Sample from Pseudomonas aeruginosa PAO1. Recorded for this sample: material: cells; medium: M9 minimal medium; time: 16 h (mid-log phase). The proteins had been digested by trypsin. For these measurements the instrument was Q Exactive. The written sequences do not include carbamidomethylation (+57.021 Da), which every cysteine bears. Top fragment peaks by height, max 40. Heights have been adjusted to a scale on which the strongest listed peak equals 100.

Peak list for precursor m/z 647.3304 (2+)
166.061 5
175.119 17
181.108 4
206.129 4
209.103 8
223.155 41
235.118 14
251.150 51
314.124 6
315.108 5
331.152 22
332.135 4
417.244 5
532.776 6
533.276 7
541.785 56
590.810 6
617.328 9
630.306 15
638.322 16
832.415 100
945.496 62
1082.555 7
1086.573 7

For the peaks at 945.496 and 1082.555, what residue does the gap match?
Observed difference: 137.059. Matching residue: histidine (H). Residue mass: 137.059.

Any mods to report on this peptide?
No modification to report.

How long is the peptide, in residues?
11 amino acid residues.

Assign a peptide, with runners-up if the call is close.
NPHLSQAEIER 99%

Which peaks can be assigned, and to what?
{"175.119": "y1", "223.155": "internal-HL-CO", "235.118": "internal-PH", "251.150": "internal-HL", "331.152": "b3-H2O", "332.135": "b3-NH3", "417.244": "y3", "532.776": "y9-H2O^2", "533.276": "y9-NH3^2", "541.785": "y9^2", "617.328": "y5", "638.322": "precursor-H2O^2", "832.415": "y7", "945.496": "y8", "1082.555": "y9"}

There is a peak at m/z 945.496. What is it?
m/z 945.496 is labelled y8, which refers to the last 8 residues (LSQAEIER), charge 1+.

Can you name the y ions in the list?
y1, y3, y5, y7, y8 and y9.

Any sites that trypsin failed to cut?
None present.